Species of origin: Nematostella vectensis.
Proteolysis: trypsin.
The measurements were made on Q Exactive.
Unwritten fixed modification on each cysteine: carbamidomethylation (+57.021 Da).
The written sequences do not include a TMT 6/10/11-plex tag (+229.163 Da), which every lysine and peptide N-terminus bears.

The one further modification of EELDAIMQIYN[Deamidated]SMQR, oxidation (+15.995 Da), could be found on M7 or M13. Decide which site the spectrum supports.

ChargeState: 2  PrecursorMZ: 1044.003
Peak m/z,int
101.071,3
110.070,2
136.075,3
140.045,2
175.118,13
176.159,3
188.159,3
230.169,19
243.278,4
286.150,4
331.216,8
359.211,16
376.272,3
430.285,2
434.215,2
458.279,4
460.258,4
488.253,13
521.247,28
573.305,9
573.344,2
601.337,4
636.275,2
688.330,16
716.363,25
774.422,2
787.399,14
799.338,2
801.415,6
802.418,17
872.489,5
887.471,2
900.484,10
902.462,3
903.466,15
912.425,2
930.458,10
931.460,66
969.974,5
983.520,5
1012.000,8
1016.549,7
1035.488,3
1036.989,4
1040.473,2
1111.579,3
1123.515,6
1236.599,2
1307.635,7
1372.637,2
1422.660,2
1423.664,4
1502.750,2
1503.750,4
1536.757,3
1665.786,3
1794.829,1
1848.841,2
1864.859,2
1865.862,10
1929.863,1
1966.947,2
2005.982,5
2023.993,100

The site of modification is M7; the peptide is EELDAIM[Oxidation]QIYN[Deamidated]SMQR. Putting the modification on M7 matches y4 at 521.247, y6 at 799.338 and y8 at 1040.473; putting it on M13 does not.

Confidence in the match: near certain, 99%
Peak identities:
| m/z | ion |
|---|---|
| 101.07 | immonium Q |
| 136.08 | immonium Y |
| 175.12 | y1 |
| 230.17 | tag ion |
| 286.15 | y2-NH3 |
| 331.22 | a1 |
| 359.21 | b1 |
| 434.22 | y3 |
| 460.26 | a2 |
| 488.25 | b2 |
| 521.25 | y4 |
| 573.34 | a3 |
| 601.34 | b3 |
| 636.28 | y5 |
| 716.36 | b4 |
| 787.40 | b5 |
| 799.34 | y6 |
| 872.49 | a6 |
| 900.48 | b6 |
| 912.43 | y7 |
| 983.52 | b7-CH4SO |
| 1012.00 | prec-CH4SO++ |
| 1035.49 | prec-NH3++ |
| 1040.47 | y8 |
| 1111.58 | b8-CH4SO |
| 1123.52 | y9-CH4SO |
| 1236.60 | y10-CH4SO |
| 1307.64 | y11-CH4SO |
| 1422.66 | y12-CH4SO |
| 1502.75 | b11-CH4SO |